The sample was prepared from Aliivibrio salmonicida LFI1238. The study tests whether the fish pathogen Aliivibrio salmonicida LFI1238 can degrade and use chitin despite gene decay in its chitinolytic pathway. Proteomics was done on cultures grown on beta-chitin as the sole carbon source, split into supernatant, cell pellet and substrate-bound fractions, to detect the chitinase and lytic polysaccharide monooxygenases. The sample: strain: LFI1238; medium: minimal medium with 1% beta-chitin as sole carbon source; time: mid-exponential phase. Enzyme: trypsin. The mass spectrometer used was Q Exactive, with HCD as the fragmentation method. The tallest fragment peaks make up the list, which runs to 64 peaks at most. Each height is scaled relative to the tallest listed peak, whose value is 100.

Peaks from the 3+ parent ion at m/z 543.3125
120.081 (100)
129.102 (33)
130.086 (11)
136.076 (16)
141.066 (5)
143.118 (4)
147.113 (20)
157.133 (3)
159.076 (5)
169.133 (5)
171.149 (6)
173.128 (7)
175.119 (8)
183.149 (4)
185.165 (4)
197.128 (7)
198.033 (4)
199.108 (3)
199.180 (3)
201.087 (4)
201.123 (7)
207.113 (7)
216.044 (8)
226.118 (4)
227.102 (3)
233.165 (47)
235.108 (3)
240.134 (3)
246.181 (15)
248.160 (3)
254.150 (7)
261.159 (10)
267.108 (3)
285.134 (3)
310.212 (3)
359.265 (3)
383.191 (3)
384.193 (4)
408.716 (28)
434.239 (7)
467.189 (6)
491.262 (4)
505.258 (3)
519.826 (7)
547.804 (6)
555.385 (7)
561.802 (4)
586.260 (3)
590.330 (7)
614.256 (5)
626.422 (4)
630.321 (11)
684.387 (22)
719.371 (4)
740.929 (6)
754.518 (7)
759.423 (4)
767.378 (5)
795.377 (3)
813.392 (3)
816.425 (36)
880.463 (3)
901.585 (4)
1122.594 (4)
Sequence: FLAEEHFKAPVIVK
Reliability: secure
Formula: C79H122N18O19
Theoretical neutral mass: 1626.9134 Da
Share of listed intensity explained: 55%
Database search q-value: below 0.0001
Residues whose order the peaks leave open: A3-E5, P10-V11
What each peak is: 120.08 immonium F | 129.10 y1-H2O | 130.09 y1-NH3 | 147.11 y1 | 169.13 internal PV-CO | 197.13 internal PV | 201.09 internal AE | 233.17 a2 | 246.18 y2 | 261.16 b2 | 267.11 internal EH | 285.13 internal HF | 310.21 internal PVI | 359.27 y3 | 467.19 internal AEEH | 519.83 y9²⁺ | 555.39 y5 | 626.42 y6 | 684.39 y12²⁺ | 740.93 y13²⁺ | 754.52 y7 | 901.59 y8